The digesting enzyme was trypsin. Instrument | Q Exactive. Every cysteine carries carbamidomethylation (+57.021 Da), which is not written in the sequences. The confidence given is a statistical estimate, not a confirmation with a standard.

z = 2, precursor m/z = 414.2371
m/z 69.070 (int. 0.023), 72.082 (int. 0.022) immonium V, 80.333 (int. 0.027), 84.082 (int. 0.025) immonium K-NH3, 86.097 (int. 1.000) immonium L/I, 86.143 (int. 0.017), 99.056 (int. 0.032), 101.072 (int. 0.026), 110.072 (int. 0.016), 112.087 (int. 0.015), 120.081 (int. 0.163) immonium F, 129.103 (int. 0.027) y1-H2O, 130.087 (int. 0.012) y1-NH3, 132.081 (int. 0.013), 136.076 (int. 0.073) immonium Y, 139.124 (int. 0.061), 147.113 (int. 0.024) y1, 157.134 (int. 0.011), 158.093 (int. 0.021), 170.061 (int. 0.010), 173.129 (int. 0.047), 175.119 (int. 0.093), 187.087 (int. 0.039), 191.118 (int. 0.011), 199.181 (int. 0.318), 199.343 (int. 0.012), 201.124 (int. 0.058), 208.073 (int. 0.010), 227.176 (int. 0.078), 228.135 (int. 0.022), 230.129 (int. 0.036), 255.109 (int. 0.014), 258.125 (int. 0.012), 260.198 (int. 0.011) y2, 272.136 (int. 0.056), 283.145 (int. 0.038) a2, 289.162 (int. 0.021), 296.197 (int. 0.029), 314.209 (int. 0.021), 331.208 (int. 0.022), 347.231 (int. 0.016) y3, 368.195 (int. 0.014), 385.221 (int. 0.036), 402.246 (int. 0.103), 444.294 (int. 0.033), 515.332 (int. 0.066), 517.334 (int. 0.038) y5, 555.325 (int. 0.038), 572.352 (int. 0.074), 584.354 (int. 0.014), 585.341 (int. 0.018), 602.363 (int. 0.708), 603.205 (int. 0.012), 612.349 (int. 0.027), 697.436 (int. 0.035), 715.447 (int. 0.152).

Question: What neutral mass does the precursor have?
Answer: With 1.00728 as the proton mass, (m/z − 1.00728) × 2 = 826.460 Da.

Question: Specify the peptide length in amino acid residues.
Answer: Peptide length = 7 residues.

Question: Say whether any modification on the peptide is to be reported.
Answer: No, none to report.

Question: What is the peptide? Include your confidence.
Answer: FYAVSLK (fairly confident)

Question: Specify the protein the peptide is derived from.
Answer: Tetratricopeptide repeat protein (FUT82_11740, A0A0B7H223, Treponema phagedenis), residues 595 to 601.

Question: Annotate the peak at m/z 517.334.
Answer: The ion y5 accounts for m/z 517.334: the last 5 residues (AVSLK), charge 1+.